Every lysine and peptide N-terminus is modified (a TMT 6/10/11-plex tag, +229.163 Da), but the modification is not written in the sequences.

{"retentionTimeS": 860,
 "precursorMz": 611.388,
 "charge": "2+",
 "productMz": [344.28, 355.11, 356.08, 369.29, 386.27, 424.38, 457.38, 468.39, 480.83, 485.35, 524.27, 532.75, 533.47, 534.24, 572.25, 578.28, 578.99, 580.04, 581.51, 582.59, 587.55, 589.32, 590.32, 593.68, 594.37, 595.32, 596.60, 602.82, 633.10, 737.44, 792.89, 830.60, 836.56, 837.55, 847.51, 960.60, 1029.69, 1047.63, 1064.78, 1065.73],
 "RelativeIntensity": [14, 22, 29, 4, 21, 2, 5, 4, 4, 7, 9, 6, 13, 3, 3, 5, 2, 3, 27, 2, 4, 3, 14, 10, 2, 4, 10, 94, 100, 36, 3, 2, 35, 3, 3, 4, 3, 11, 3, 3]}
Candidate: RVPPPALSR
How sure: 98%
Molecular formula: C52[13C]4H97N16[15N]O13
Calculated mass: 1220.7556 Da
Explained intensity: 45%
From protein: Eukaryotic translation initiation factor 3 subunit A (EIF3A, Q14152)
Residues: 1329-1337
Organism: Homo sapiens
Order taken from the database: P3-A6
Annotated peaks: y7 at 737.44, y7^2 at 369.29, y8 at 836.56, b1 at 386.27, b2 at 485.35, b6 at 847.51, b7 at 960.60, b8 at 1047.63, b8^2 at 524.27, b2-NH3 at 468.39, b6-NH3 at 830.60, b8-H2O at 1029.69, a2 at 457.38, p-H2O^2 at 602.82, y8+i at 837.55

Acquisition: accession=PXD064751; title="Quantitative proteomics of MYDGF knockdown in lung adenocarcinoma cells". The biological material was derived from Homo sapiens. The proteins were cleaved with trypsin. How were the spectra acquired? On Orbitrap Fusion Lumos, using CID. Fragment masses are of low resolution, good to about 0.5 m/z.